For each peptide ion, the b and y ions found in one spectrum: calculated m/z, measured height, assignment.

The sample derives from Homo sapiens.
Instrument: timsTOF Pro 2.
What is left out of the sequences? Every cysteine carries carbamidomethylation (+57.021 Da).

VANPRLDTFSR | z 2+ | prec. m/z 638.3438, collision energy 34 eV
409.22 3181 <y3>
510.27 9999 <y4>
538.31 3864 <b5>
625.29 5566 <y5>
738.38 2954 <y6>
766.42 1250 <b7>
867.47 4772 <b8>
1014.54 1136 <b9>
1101.57 2842 <b10>

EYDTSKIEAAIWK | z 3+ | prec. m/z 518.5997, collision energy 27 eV
333.19 5937 <y2>
408.14 6562 <b3>
446.28 4375 <y3>
517.31 1354 <y4>
523.31 1042 <y9²⁺>
573.83 7084 <y10²⁺>
588.35 4582 <y5>
631.34 9999 <y11²⁺>
717.39 1042 <y6>
830.48 2812 <y7>

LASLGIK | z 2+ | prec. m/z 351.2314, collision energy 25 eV
260.20 9999 <y2>
317.22 7182 <y3>
430.30 6762 <y4>
442.27 6196 <b5>
517.33 9857 <y5>
588.37 9154 <y6>

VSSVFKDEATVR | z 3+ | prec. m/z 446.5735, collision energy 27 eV
274.14 3899 <b3>
375.24 5297 <y3>
409.72 4299 <y7²⁺>
446.27 3300 <y4>
483.26 7699 <y8²⁺>
532.79 1100 <y9²⁺>
575.31 7997 <y5>
576.31 1000 <y10²⁺>
619.82 4499 <y11²⁺>
690.34 9999 <y6>
818.44 4199 <y7>
965.51 6401 <y8>

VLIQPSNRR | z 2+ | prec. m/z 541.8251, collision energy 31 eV
213.16 9999 <b2>
326.24 8476 <b3>
532.30 2203 <y4>
629.35 9320 <y5>
757.41 7963 <y6>
983.57 1694 <y8>